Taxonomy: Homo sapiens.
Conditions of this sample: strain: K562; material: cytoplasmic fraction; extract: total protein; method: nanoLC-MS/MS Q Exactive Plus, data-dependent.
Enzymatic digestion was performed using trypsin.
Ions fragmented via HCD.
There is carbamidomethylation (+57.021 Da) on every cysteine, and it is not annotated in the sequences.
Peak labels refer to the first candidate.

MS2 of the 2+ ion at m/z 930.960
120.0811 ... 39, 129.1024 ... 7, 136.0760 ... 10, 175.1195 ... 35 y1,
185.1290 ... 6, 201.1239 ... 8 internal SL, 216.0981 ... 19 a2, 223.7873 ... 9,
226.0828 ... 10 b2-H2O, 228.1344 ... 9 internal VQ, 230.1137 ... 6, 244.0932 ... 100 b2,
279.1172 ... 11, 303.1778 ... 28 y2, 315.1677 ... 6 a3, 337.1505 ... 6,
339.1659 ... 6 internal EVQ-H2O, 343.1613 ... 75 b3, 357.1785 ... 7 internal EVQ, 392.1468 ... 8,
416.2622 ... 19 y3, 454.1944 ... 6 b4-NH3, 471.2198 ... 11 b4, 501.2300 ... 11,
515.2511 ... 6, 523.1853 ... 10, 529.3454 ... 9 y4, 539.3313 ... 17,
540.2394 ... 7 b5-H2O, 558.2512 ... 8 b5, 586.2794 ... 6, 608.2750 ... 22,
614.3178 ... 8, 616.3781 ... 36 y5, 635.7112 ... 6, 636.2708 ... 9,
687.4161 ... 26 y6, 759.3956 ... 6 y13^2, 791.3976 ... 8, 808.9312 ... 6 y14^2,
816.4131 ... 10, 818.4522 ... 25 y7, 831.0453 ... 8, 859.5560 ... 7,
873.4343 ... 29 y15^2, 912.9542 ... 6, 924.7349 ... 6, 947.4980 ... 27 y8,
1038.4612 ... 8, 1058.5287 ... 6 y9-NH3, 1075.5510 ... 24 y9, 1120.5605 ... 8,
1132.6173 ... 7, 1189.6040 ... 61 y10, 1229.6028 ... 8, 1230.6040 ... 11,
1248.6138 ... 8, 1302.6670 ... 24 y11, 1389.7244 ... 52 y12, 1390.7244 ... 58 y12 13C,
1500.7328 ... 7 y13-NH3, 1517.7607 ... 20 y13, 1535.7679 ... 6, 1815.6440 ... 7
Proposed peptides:
1) NEVQSLNQEMASLLQR selected as M+1 - 0.90
Modifications: none
Bonds covered: 15 of 15
Protein match: Golgin subfamily A member 5 (GOLGA5, Q8TBA6)